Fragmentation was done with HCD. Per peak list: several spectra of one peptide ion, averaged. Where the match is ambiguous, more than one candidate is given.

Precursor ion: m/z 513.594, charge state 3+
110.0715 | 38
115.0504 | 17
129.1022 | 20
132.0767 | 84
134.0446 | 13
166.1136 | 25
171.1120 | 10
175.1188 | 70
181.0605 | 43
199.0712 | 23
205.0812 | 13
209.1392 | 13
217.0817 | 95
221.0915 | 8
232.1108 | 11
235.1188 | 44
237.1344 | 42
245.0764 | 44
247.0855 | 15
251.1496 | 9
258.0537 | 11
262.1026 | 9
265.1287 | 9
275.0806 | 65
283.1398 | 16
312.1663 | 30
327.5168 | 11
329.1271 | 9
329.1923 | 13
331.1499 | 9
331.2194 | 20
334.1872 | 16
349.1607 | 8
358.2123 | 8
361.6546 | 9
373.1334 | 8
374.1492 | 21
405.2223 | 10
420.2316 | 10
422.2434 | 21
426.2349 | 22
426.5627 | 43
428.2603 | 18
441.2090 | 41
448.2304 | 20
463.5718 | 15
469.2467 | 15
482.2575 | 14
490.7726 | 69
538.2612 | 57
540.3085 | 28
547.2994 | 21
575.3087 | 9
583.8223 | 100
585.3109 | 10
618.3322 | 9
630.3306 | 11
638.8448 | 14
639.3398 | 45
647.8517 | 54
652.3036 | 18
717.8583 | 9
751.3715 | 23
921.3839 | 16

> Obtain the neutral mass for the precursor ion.
It comes to 1537.760 Da, via (m/z − 1.00728) × 3.

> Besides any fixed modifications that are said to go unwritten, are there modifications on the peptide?
None.

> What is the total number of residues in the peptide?
13 residues.

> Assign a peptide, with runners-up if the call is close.
DEQSVHQIAAERR
Estimated probability: 99%

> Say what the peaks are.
{"H immonium": 110.0715, "y2++": 166.1136, "y1": 175.1188, "internal VH-CO": 209.1392, "a2": 217.0817, "internal VH": 237.1344, "b2": 245.0764, "y2": 331.2194, "y6++": 358.2123, "b3": 373.1334, "y7++": 422.2434, "y8-NH3++": 482.2575, "y8++": 490.7726, "y9++": 540.3085, "y10-NH3++": 575.3087, "y10++": 583.8223, "y5-NH3": 585.3109, "y11-H2O++": 638.8448, "y11-NH3++": 639.3398, "y11++": 647.8517}

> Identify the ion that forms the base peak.
m/z 583.8223 represents y10++, namely the last 10 residues (SVHQIAAERR), charge 2+.